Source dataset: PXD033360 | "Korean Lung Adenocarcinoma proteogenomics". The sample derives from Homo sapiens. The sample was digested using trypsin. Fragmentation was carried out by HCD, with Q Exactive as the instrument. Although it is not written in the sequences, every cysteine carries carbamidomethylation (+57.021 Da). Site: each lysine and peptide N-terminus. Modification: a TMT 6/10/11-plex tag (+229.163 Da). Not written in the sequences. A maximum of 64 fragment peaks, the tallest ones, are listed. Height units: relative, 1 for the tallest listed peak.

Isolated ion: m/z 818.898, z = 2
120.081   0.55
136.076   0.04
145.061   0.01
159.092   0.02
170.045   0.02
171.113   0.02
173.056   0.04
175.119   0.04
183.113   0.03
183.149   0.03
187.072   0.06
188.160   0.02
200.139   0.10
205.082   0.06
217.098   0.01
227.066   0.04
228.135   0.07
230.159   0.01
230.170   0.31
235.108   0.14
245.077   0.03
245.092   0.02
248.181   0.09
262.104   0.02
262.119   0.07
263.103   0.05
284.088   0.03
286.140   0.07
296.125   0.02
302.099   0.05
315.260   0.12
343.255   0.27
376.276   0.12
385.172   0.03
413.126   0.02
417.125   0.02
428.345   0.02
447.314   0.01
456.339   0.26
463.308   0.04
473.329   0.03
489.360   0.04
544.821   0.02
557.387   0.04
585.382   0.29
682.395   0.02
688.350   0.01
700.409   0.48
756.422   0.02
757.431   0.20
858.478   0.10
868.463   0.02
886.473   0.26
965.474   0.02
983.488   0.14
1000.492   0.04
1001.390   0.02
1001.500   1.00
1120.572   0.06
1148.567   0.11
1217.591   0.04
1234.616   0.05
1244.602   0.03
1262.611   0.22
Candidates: {"LLEDGEDFNLGDA": "99%"}
Modifications: only the fixed ones; Theoretical neutral mass: 1635.7831 Da; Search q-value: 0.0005; Source protein: Keratin, type I cytoskeletal 18 (KRT18, P05783); Species: Homo sapiens; Specificity: one end was not made by the enzyme
Peak assignments:
imm F	120.081
int(DG-CO)	145.061
int(LG)	171.113
int(DG)	173.056
y(2)-H2O	187.072
int(NL-CO)	200.139
y(2)	205.082
int(ED-H2O)	227.066
int(NL)	228.135
cleaved tag	230.170
int(DF-CO)	235.108
int(ED)	245.077
y(3)	262.104
int(FN)	262.119
int(DF)	263.103
int(EDG-H2O)	284.088
int(LGD)	286.140
int(EDG)	302.099
a(1)	315.260
b(1)	343.255
int(DGED)	417.125
a(2)	428.345
b(2)	456.339
a(3)	557.387
b(3)	585.382
b(4)-H2O	682.395
b(4)	700.409
b(5)	757.431
a(6)	858.478
b(6)-H2O	868.463
b(6)	886.473
b(7)-H2O	983.488
b(7)	1001.500
a(8)	1120.572
b(8)	1148.567
a(9)	1234.616
b(9)-H2O	1244.602
b(9)	1262.611